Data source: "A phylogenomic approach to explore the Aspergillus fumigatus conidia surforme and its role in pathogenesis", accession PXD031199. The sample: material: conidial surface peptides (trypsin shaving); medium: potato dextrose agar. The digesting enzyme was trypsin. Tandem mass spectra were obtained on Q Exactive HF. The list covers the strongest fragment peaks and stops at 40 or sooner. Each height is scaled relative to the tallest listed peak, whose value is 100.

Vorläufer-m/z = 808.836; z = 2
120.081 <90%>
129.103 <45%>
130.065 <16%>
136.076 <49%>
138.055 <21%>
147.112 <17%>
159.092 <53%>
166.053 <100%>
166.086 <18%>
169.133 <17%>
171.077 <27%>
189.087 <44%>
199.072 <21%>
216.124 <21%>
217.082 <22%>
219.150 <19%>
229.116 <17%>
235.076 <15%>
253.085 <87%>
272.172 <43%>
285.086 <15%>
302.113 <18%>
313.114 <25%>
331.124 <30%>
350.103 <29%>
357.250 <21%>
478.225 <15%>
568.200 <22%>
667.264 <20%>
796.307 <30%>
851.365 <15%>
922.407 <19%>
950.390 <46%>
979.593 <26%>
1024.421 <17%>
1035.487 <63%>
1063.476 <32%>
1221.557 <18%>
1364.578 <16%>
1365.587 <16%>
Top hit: DNTDRNYAIWDSM[Oxidation], moderate
Observed mass: 1615.657 Da
Fragment matches:
| m/z | ion |
|---|---|
| 136.076 | imm(Y) |
| 159.092 | imm(W) |
| 166.053 | y(1)+ |
| 189.087 | y(2)-CH4SO+ |
| 199.072 | internal TD-H2O |
| 217.082 | internal TD |
| 235.076 | y(2)-H2O+ |
| 253.085 | y(2)+ |
| 302.113 | internal WD |
| 313.114 | b(3)-H2O+ |
| 331.124 | b(3)+ |
| 350.103 | y(3)-H2O+ |
| 667.264 | y(5)+ |
| 950.390 | b(8)+ |
| 1035.487 | a(9)+ |
| 1063.476 | b(9)+ |
| 1364.578 | b(11)+ |
| 1365.587 | b(11)+ 13C |